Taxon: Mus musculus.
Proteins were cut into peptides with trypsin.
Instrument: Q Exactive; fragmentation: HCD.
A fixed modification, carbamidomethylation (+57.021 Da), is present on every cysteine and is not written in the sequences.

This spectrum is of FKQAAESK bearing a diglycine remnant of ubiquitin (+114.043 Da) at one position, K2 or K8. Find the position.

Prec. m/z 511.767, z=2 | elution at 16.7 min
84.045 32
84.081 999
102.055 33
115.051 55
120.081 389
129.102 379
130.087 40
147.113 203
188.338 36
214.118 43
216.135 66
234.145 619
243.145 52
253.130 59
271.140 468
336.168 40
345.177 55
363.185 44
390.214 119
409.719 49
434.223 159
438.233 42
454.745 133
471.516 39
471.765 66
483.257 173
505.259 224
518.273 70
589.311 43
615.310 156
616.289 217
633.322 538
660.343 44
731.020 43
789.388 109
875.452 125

For y2 at 234.145, y5 at 505.259 and y6 at 633.322, K2 gives a match and placement on K8 gives none. K2 is the modified position, so the peptide reads FK[GG]QAAESK.

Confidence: very high
Annotation:
147.113 → y1
234.145 → y2
363.185 → y3
434.223 → y4
505.259 → y5
253.130 → y5^2+
633.322 → y6
875.452 → y7
438.233 → y7^2+
390.214 → b2
518.273 → b3
589.311 → b4
660.343 → b5
789.388 → b6
129.102 → y1-H2O
130.087 → y1-NH3
216.135 → y2-H2O
345.177 → y3-H2O
615.310 → y6-H2O
616.289 → y6-NH3
271.140 → internal-QAA
84.045 → immonium E-H2O
84.081 → immonium K-NH3
102.055 → immonium E
120.081 → immonium F